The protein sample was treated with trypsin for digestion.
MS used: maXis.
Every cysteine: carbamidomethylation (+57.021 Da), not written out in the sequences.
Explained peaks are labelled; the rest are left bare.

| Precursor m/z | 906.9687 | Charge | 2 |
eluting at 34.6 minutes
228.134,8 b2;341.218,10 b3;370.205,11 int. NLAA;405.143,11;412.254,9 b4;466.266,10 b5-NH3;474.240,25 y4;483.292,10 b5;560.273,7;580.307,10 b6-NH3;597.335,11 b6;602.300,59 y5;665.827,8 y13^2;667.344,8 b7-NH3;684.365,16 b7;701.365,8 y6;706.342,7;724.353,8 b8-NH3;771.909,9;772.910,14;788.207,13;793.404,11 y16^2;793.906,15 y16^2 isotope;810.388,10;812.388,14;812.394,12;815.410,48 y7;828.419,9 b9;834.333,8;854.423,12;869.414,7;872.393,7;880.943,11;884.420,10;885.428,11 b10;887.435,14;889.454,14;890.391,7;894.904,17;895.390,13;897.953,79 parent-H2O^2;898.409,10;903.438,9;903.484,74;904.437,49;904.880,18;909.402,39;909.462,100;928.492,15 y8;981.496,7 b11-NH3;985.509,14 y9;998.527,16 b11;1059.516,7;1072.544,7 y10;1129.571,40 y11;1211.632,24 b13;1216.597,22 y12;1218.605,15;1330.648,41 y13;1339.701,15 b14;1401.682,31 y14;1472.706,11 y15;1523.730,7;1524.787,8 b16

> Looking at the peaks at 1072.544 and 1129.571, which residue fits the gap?
Gap 57.027: glycine (G), residue mass 57.021.

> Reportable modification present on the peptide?
Negative.

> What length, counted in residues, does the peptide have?
It has 18 residues.

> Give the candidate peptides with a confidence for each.
LNLAANSGSGLNVQGQNR
How sure: 99%

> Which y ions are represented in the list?
y4, y5, y6, y7, y8, y9, y10, y11, y12, y13, y14, y15 and y16.

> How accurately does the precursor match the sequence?
-0.5 ppm, based on a calculated m/z of 906.9692.

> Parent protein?
Probable NOT transcription complex subunit VIP2 (VIP2, Q9FPW4), residues 200 to 217; it is shared, with other genes numbering 1.